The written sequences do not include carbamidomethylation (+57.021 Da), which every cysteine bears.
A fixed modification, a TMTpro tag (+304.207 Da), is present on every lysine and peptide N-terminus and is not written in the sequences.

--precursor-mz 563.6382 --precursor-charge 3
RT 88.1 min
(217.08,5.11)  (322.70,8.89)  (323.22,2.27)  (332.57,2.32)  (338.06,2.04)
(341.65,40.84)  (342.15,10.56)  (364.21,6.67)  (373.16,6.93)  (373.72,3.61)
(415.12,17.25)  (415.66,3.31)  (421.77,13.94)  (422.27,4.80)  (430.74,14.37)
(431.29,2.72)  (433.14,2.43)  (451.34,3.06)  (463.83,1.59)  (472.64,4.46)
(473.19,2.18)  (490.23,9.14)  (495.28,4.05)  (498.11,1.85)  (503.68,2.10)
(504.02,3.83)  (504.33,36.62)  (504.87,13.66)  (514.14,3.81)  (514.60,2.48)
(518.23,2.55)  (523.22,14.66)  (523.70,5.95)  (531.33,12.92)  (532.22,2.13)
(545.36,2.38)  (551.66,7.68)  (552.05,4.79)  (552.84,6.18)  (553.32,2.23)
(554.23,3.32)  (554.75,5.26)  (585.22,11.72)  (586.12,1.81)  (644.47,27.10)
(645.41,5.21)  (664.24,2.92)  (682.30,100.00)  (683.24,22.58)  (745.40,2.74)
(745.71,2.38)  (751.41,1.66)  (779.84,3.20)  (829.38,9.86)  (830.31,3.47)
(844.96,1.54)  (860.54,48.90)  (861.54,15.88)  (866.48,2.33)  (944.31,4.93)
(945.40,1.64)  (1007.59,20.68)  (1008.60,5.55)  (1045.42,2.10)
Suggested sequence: LLITDFPSCYR (confidence 0.99)
Modified residues: only the fixed ones; Chemical formula: C71[13C]7H122N16[15N]2O21S; Monoisotopic mass: 1687.8928 Da; Mass error: -0.0 ppm; Bonds covered: 7 of 10; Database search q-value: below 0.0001; Protein match: Putative lyase (KY5_8116, A0A291QNL3); Species: Streptomyces formicae; Neutral mass: 1687.893 Da; Order not shown by the fragments: L1-L2, C9-R11
Peak annotations:
322.70	b3++
341.65	y5++
415.12	y6++
421.77	b5-H2O++
430.74	b5++
472.64	y7++
498.11	y3
504.33	b6++
523.22	y8++
531.33	b2
532.22	b2 13C
585.22	y4
586.12	y4 13C
644.47	b3
645.41	b3 13C
664.24	y5-H2O
682.30	y5
683.24	y5 13C
829.38	y6
830.31	y6 13C
860.54	b5
861.54	b5 13C
944.31	y7
945.40	y7 13C
1007.59	b6
1008.60	b6 13C
1045.42	y8

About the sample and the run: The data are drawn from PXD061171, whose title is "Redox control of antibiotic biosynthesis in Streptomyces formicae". Species: Streptomyces formicae. Sample details: material: whole-cell biomass; medium: SFM agar; time: 5 days growth. enzyme=trypsin. Instrument = Orbitrap Eclipse; fragmentation = CID. Fragment masses are of low resolution, good to about 0.5 m/z.